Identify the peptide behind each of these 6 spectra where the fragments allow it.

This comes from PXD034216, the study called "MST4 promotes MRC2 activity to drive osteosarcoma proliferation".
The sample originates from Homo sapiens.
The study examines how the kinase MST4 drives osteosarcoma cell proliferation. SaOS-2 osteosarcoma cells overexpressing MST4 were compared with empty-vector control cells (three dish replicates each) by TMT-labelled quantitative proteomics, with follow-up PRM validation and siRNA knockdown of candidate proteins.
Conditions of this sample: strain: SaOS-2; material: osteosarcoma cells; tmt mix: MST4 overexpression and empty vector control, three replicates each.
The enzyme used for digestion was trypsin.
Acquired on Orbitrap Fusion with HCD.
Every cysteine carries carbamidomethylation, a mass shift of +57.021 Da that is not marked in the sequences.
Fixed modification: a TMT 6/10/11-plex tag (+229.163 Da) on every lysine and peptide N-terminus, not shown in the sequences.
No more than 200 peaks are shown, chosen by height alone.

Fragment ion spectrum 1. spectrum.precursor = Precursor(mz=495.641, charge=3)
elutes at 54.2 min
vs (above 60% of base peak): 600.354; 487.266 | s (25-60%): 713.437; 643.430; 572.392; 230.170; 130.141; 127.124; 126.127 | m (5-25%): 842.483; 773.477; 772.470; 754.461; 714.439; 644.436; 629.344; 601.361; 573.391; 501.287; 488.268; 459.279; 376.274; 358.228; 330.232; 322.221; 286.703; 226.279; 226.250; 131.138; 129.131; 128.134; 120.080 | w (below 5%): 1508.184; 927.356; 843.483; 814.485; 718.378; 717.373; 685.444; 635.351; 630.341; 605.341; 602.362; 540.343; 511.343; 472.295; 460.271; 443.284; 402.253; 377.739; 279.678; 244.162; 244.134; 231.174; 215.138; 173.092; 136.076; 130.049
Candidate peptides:
* QELLEALT[-18.0106]K (fairly high, 90%)
PTMs: dehydration on T8
Chemical formula: C62[13C]8H119N13[15N]2O19
Cleavages seen: 7 of 8
Protein's organism: Homo sapiens
Neutral mass: 1483.901 Da
Stretches of unproven order: L7-T8
Ions assigned:
376.27	y1
572.39	y3
286.70	y3++
643.43	y4
322.22	y4++
772.47	y5
443.28	y6++
358.23	b1
487.27	b2
600.35	b3
713.44	b4
842.48	b5
754.46	y5-H2O
377.74	y5-H2O++
330.23	a1
459.28	a2
685.44	a4
814.49	a5
230.17	tag ion
126.13	tag reporter
127.12	tag reporter
128.13	tag reporter
129.13	tag reporter
130.14	tag reporter
131.14	tag reporter
231.17	tag ion isotope
488.27	b2 isotope
573.39	y3 isotope
601.36	b3 isotope
602.36	b3 2nd isotope
644.44	y4 isotope
714.44	b4 isotope
773.48	y5 isotope
843.48	b5 isotope

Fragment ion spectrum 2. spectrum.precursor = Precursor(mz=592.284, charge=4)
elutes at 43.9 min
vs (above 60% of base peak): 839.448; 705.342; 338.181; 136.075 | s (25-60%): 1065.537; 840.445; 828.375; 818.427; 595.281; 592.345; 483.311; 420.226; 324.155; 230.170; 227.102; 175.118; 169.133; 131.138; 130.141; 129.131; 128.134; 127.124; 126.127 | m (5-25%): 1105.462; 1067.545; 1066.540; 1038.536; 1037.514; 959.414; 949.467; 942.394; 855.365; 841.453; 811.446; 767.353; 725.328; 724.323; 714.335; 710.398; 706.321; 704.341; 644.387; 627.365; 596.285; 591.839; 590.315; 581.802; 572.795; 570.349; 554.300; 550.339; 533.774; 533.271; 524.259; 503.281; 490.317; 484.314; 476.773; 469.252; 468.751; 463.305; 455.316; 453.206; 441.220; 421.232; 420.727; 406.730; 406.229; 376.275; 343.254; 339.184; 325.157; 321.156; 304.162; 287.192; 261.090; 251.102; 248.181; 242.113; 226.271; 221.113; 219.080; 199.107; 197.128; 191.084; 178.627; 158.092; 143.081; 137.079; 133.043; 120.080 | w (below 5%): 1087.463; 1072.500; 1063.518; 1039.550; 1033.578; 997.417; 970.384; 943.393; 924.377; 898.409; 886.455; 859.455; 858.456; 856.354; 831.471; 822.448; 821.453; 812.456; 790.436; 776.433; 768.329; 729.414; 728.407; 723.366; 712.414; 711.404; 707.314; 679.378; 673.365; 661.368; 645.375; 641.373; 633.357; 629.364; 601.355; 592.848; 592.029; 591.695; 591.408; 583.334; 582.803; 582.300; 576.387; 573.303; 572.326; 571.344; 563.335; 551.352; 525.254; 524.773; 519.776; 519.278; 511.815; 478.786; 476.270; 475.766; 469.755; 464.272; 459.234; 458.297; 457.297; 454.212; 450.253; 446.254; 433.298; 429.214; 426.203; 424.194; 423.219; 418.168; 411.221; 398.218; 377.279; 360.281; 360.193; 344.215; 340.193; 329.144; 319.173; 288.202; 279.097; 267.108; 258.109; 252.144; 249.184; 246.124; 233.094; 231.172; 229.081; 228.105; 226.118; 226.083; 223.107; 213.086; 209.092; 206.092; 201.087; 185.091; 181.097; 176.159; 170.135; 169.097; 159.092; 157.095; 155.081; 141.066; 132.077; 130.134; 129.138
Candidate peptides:
* GPVSGT[-18.0106]EPEPVYSMEAADYR (medium, 70%)
* GPVSGTE[-18.0106]PEPVYSMEAADYR (very low, 20%)
Protein's organism: Homo sapiens
Neutral mass: 2365.107 Da
Ions assigned for the leading candidate:
175.12	y1
338.18	y2
453.21	y3
595.28	y5
724.32	y6
855.37	y7
942.39	y8
1105.46	y9
287.19	b1
483.31	b3
570.35	b4
627.37	b5
710.40	b6
839.45	b7
1065.54	b9
158.09	y1-NH3
321.16	y2-NH3
924.38	y8-H2O
455.32	a3
811.45	a7
258.11	internal AAD
324.16	internal PEP
360.19	internal PVY
423.22	internal PEPV
136.08	imm Y
230.17	tag ion
126.13	tag reporter
127.12	tag reporter
128.13	tag reporter
129.13	tag reporter
129.14	tag reporter
130.13	tag reporter
130.14	tag reporter
131.14	tag reporter
137.08	imm Y isotope
231.17	tag ion isotope
325.16	internal PEP isotope
339.18	y2 isotope
454.21	y3 isotope
484.31	b3 isotope
596.29	y5 isotope
711.40	b6 isotope
725.33	y6 isotope
812.46	a7 isotope
840.45	b7 isotope
841.45	b7 2nd isotope
943.39	y8 isotope
1066.54	b9 isotope
1067.55	b9 2nd isotope

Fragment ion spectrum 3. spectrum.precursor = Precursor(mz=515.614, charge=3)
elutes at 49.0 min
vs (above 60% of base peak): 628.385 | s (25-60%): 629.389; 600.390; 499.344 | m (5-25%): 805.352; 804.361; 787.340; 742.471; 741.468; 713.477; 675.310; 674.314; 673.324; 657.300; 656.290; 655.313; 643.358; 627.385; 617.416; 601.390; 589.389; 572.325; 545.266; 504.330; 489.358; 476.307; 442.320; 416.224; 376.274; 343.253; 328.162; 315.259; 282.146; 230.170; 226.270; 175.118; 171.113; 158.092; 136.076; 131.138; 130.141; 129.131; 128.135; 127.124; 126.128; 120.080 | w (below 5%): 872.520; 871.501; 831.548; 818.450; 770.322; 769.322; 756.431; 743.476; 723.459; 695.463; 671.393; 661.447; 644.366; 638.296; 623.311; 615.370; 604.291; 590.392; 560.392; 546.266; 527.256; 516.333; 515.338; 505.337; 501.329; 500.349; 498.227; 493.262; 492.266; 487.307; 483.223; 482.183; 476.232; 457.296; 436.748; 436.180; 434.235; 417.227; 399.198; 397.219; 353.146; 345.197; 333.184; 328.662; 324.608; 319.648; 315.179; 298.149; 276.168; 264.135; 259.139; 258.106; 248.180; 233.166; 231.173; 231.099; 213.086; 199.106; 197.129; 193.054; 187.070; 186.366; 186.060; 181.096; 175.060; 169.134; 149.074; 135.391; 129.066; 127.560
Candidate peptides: unidentified
Neutral mass: 1543.820 Da

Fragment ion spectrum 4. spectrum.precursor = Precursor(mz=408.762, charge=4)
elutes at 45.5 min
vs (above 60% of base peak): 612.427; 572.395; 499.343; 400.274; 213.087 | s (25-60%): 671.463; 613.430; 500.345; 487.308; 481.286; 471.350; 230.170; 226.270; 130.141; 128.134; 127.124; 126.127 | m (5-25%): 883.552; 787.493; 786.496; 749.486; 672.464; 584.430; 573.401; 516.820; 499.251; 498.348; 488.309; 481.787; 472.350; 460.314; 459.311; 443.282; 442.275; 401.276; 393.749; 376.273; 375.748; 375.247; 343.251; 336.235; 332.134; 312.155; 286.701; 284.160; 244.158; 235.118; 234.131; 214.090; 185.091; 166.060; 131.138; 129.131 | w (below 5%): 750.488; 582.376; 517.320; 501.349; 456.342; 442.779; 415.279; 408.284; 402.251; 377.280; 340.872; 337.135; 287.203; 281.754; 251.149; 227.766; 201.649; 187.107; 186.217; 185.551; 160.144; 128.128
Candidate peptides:
* LGVLHPDVIT[-18.0106]K (fairly high, 90%)
PTMs: dehydration on T10
Chemical formula: C71[13C]8H132N16[15N]2O18
Cleavages seen: 10 of 10
Protein's organism: Homo sapiens
Neutral mass: 1631.019 Da
Stretches of unproven order: none
Ions assigned:
376.27	y1
459.31	y2
572.40	y3
286.70	y3++
671.46	y4
336.24	y4++
786.50	y5
393.75	y5++
442.28	y6++
340.87	y7+++
343.25	b1
400.27	b2
499.34	b3
612.43	b4
749.49	b5
375.25	b5++
481.29	b7++
471.35	a3
584.43	a4
185.09	internal PD-CO
213.09	internal PD
235.12	internal HP
251.15	internal LH
312.16	internal PDV
230.17	tag ion
126.13	tag reporter
127.12	tag reporter
128.13	tag reporter
128.13	tag reporter
129.13	tag reporter
130.14	tag reporter
131.14	tag reporter
214.09	internal PD isotope
287.20	y3++ isotope
375.75	b5++ isotope
377.28	y1 isotope
401.28	b2 isotope
442.78	y6++ isotope
460.31	y2 isotope
472.35	a3 isotope
481.79	b7++ isotope
500.35	b3 isotope
501.35	b3 2nd isotope
573.40	y3 isotope
613.43	b4 isotope
672.46	y4 isotope
750.49	b5 isotope
787.49	y5 isotope

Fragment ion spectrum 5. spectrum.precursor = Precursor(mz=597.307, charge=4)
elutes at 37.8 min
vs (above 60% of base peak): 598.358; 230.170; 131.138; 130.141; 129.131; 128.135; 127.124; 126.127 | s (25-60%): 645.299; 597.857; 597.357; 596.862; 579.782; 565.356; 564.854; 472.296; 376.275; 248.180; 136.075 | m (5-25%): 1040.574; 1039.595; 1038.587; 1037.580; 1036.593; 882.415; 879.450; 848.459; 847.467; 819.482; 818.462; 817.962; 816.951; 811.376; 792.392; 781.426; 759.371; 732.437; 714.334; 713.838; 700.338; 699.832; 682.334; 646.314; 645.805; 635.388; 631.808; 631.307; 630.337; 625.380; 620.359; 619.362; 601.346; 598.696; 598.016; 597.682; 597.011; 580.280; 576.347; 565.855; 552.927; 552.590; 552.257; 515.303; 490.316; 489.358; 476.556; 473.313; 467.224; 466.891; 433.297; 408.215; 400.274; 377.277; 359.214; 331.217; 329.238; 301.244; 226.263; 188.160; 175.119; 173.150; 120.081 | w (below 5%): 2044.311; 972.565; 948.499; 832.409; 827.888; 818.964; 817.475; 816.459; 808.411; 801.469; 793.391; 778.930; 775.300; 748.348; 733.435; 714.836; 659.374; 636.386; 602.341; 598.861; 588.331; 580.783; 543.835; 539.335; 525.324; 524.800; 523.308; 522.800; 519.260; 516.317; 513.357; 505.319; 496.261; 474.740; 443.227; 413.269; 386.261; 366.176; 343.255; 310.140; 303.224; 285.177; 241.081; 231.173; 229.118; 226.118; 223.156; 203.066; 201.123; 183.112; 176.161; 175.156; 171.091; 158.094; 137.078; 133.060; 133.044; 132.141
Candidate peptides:
* VAN[+0.9840]DRDQEMHIDLENK (high, 99%)
PTMs: deamidation on N3
Chemical formula: C94[13C]8H166N26[15N]2O35S
Cleavages seen: 12 of 15
Protein's organism: Homo sapiens
Neutral mass: 2385.199 Da
Stretches of unproven order: R5-E8
Ions assigned:
376.28	y1
490.32	y2
619.36	y3
732.44	y4
847.47	y5
329.24	b1
400.27	b2
515.30	b3
630.34	b4
579.78	b8++
645.30	b9++
713.84	b10++
827.89	b12++
552.26	b12+++
601.35	y3-H2O
602.34	y3-NH3
792.39	y11-NH3++
301.24	a1
366.18	internal HID
230.17	tag ion
126.13	tag reporter
127.12	tag reporter
128.14	tag reporter
129.13	tag reporter
130.14	tag reporter
131.14	tag reporter
132.14	tag reporter isotope
231.17	tag ion isotope
377.28	y1 isotope
552.59	b12+++ isotope
552.93	b12+++ 2nd isotope
580.28	b8++ isotope
580.78	b8++ 2nd isotope
620.36	y3 isotope
645.81	b9++ isotope
714.33	b10++ isotope
714.84	b10++ 2nd isotope
733.44	y4 isotope

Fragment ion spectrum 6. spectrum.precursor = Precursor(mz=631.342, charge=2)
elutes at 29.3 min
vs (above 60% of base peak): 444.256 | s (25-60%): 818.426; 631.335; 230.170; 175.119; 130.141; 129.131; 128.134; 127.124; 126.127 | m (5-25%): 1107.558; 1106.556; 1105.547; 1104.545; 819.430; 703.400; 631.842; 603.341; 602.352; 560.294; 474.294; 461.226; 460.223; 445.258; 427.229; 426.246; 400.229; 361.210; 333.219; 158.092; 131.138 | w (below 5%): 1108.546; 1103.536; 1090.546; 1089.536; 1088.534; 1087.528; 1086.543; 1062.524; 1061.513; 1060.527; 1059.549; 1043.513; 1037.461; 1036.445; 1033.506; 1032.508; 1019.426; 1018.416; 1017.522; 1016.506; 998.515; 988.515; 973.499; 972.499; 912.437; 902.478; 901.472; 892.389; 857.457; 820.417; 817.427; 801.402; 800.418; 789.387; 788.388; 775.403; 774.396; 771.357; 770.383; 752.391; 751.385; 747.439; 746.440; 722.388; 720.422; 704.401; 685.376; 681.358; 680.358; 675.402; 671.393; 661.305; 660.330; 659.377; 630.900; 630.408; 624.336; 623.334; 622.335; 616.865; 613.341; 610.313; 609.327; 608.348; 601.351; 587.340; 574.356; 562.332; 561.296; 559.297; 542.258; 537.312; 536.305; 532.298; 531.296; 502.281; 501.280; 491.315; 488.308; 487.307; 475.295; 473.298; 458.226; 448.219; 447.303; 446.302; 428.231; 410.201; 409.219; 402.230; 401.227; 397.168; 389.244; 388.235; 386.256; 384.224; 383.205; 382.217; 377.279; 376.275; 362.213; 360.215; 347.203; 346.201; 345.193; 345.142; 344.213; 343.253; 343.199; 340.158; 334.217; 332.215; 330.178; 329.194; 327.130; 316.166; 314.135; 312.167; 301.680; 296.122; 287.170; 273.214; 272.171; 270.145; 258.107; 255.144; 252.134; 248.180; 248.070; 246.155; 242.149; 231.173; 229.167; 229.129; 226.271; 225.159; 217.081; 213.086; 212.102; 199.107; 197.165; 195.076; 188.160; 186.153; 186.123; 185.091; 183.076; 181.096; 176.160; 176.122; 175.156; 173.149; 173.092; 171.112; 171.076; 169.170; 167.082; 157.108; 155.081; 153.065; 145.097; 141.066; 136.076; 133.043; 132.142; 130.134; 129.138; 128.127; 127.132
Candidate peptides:
* MLQTDPTAR (high, 99%)
PTMs: only the fixed ones
Chemical formula: C50[13C]4H93N14[15N]O17S
Cleavages seen: 8 of 8
Protein's organism: Homo sapiens
Neutral mass: 1260.669 Da
Stretches of unproven order: none
Ions assigned:
175.12	y1
246.16	y2
347.20	y3
444.26	y4
660.33	y6
788.39	y7
901.47	y8
361.21	b1
474.29	b2
602.35	b3
703.40	b4
818.43	b5
157.11	y1-H2O
158.09	y1-NH3
229.13	y2-NH3
329.19	y3-H2O
330.18	y3-NH3
426.25	y4-H2O
427.23	y4-NH3
542.26	y5-NH3
770.38	y7-H2O
771.36	y7-NH3
800.42	b5-H2O
801.40	b5-NH3
998.52	b7-H2O
333.22	a1
446.30	a2
574.36	a3
675.40	a4
622.34	parent-H2O++
145.10	internal TA-CO
155.08	internal TA-H2O
171.11	internal PT-CO
173.09	internal TA
181.10	internal PT-H2O
185.09	internal DP-CO
199.11	internal PT
213.09	internal DP
217.08	internal TD
242.15	internal LQ
252.13	internal PTA-H2O
270.15	internal PTA
296.12	internal TDP-H2O
314.14	internal TDP
327.13	internal QTD-H2O
343.20	internal LQT
345.14	internal QTD
458.23	internal LQTD
230.17	tag ion
126.13	tag reporter
127.12	tag reporter
127.13	tag reporter
128.13	tag reporter
128.13	tag reporter
129.13	tag reporter
129.14	tag reporter
130.13	tag reporter
130.14	tag reporter
131.14	tag reporter
132.14	tag reporter isotope
176.12	y1 isotope
231.17	tag ion isotope
362.21	b1 isotope
428.23	y4-NH3 isotope
445.26	y4 isotope
447.30	a2 isotope
475.30	b2 isotope
704.40	b4 isotope
789.39	y7 isotope
819.43	b5 isotope
902.48	y8 isotope